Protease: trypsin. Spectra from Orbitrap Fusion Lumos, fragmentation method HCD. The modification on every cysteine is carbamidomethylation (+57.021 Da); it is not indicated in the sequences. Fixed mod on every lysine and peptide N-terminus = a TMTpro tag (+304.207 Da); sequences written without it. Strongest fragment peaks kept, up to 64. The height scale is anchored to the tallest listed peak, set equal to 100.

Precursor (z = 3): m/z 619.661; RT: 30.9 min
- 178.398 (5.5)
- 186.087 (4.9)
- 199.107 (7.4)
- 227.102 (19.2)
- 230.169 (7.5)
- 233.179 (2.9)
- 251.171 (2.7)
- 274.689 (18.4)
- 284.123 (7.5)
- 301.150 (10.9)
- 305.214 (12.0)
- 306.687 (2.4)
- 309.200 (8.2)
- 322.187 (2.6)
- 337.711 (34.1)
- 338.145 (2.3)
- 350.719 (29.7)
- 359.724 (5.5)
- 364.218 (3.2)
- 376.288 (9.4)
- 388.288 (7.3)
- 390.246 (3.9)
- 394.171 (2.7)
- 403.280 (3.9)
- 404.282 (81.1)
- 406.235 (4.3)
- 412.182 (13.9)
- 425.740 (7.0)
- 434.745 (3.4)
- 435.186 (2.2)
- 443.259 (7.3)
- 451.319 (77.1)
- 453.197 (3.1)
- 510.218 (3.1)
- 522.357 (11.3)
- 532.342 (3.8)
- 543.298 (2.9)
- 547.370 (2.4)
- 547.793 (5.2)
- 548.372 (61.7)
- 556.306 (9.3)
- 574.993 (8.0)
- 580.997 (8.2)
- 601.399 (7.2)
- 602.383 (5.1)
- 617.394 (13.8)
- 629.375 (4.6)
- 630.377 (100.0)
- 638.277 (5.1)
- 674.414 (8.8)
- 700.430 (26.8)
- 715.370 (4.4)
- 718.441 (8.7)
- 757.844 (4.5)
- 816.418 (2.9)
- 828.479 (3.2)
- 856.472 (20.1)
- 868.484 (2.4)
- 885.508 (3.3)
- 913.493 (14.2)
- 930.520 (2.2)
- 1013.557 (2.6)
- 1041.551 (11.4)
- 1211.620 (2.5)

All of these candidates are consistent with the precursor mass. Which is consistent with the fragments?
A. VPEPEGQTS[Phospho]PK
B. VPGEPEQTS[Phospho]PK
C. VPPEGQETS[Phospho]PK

Answer: A
Totals of matched b and y ions: 10 for A, 8 for B and 7 for C.

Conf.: 0.99
What each peak is: 186.087 (internal-GQ), 199.107 (internal-PE-CO), 227.102 (internal-PE), 274.689 (y2++), 284.123 (internal-PEG), 305.214 (tag ion), 309.200 (y3-H3PO4++), 359.724 (y4-H3PO4++), 376.288 (a1), 404.282 (b1), 412.182 (internal-PEGQ), 451.319 (y1), 453.197 (internal-PEPE), 510.218 (internal-PEPEG), 548.372 (y2), 602.383 (a3), 617.394 (y3-H3PO4), 630.377 (b3), 638.277 (internal-PEPEGQ), 715.370 (y3), 718.441 (y4-H3PO4), 816.418 (y4), 828.479 (a5), 856.472 (b5), 913.493 (b6), 1013.557 (a7), 1041.551 (b7), 1211.620 (b9-H3PO4)